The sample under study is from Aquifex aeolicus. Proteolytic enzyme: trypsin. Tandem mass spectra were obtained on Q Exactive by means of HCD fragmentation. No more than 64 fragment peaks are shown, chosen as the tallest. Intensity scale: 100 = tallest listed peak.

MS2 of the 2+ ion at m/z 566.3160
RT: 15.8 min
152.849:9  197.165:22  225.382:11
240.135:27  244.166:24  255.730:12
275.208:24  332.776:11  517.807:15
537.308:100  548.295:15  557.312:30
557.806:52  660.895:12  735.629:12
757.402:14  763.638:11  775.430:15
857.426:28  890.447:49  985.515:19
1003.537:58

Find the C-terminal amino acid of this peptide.
Lysine (K)

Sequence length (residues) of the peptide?
9 residues.

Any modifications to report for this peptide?
Nope.

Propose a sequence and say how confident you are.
{"KLDEELEKK": "99%"}

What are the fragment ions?
1003.537 (y8); 557.806 (p-NH3++); 890.447 (y7); 557.312 (p-H2O++); 857.426 (b7); 275.208 (y2); 985.515 (b8); 775.430 (y6); 757.402 (y6-H2O)

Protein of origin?
ATP synthase subunit alpha (atpA, O66907), residues 481 to 489.